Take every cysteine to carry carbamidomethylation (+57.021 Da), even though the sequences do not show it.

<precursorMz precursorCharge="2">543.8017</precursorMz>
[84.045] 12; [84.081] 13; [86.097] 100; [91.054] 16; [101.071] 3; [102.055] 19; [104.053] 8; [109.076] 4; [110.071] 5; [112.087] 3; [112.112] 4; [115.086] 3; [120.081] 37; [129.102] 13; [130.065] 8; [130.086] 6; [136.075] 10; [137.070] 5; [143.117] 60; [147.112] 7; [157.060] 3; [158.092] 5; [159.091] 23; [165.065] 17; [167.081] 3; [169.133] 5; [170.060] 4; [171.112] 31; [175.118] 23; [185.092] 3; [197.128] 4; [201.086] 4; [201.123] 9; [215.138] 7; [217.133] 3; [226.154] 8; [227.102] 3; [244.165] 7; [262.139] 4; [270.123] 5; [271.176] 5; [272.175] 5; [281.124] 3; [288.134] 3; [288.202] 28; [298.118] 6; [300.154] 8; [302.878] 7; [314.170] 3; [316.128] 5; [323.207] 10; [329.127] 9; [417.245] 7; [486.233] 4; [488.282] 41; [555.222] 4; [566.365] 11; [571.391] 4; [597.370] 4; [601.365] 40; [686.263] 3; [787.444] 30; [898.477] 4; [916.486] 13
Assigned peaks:
mz,ion
175.118,y(1)+ +R
288.202,y(2)+ +I
417.245,y(3)+ +E
488.282,y(4)+ +A
601.365,y(5)+ +I
787.444,y(6)+ +W
916.486,y(7)+ +E
171.112,b(2)+ +GL
300.154,b(3)+ +E
486.233,b(4)+ +W
158.092,y(1)-NH3+
271.176,y(2)-NH3+
898.477,y(7)-H2O+
143.117,a(2)+
201.086,internal AE
288.134,internal EW-CO
298.118,internal EW-H2O
314.170,internal IAE
316.128,internal EW
84.045,imm E-H2O
86.097,imm L/I
102.055,imm E
112.087,imm R-NH3
159.091,imm W
Best candidate: GLEWIAEIR
Conf.: 99%
Lower-ranked matches: none in contention
Modifications: none
Error: +1.7 ppm
Share of listed intensity explained: 62%
Protein: Ig heavy chain V-III region E109 (P01798)
Location: 44-52
Order not shown by the fragments: G1-L2

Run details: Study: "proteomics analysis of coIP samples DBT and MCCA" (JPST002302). Organism: Mus musculus. The sample: genotype: wild type; treatment: IgG control pull-down. Peptides were generated by digestion with trypsin. Instrument: Q Exactive; fragmentation: HCD.